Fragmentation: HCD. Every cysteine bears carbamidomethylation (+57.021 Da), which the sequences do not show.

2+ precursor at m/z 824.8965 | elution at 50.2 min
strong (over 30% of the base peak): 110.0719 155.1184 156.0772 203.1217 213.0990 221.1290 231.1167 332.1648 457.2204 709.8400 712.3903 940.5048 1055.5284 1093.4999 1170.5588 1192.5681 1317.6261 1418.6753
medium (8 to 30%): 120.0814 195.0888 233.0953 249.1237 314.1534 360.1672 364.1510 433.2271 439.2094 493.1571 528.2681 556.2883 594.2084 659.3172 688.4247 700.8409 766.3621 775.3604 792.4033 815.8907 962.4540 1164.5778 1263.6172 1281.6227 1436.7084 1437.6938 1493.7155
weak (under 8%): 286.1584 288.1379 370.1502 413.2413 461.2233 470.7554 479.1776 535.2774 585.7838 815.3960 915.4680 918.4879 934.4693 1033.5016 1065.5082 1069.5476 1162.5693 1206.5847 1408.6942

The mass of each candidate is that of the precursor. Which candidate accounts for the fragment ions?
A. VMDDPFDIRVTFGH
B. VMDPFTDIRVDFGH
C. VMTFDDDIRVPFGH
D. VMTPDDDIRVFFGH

Choice C, VMTFDDDIRVPFGH. Ion types: b and y; matched: 10 for A, 10 for B, 23 for C and 12 for D.

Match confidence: almost certain, 99%
Ion assignments:
- y1 +H, 156.0772
- y2 +G, 213.0990
- y3 +F, 360.1672
- y4 +P, 457.2204
- y5 +V, 556.2883
- y6 +R, 712.3903
- y7^2+ +I, 413.2413
- y8 +D, 940.5048
- y8^2+, 470.7554
- y9 +D, 1055.5284
- y9^2+, 528.2681
- y10 +D, 1170.5588
- y10^2+, 585.7838
- y11 +F, 1317.6261
- y11^2+, 659.3172
- y12 +T, 1418.6753
- y12^2+, 709.8400
- y13^2+ +M, 775.3604
- b2 +VM, 231.1167
- b3 +T, 332.1648
- b9, 1093.4999
- b10 +V, 1192.5681
- b13 +PFG, 1493.7155
- y2-H2O, 195.0888
- y4-H2O, 439.2094
- y12-H2O^2+, 700.8409
- y13-H2O^2+, 766.3621
- b3-H2O, 314.1534
- b4-H2O, 461.2233
- a2, 203.1217
- a9, 1065.5082
- a10, 1164.5778
- precursor-H2O^2+, 815.8907
- int TF-CO, 221.1290
- int MT, 233.0953
- int TF, 249.1237
- int TFD, 364.1510
- int TFDD, 479.1776
- int FDDD, 493.1571
- imm H, 110.0719
- imm F, 120.0814